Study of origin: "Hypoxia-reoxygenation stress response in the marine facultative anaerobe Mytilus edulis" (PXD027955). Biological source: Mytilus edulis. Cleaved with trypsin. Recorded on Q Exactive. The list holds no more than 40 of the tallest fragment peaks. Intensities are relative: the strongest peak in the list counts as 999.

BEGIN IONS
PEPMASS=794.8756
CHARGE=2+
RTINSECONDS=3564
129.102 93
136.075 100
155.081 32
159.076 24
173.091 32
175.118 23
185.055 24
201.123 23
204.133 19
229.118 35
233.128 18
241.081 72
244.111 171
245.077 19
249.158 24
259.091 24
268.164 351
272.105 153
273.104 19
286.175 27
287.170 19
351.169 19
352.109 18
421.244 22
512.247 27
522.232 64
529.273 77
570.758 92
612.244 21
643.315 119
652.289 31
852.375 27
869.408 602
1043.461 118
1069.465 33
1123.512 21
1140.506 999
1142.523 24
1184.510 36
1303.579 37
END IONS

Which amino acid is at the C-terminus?
Arginine, symbol R.

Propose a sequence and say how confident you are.
ATLYPC[Propionamide]PENPQER
Chance of being right: 0.90

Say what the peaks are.
y9	1140.506
y7	869.408
b3-H2O	268.164
PC[Propionamide]-CO internal	244.111
PC[Propionamide] internal	272.105
y5	643.315
y8	1043.461
imm(Y)	136.075
y9++	570.758
y4	529.273
y8++	522.232
y10	1303.579
b2	173.091
b2-H2O	155.081
y10++	652.289
y7-NH3	852.375
b3	286.175
y4-NH3	512.247
y1	175.118
PC[Propionamide]PEN internal	612.244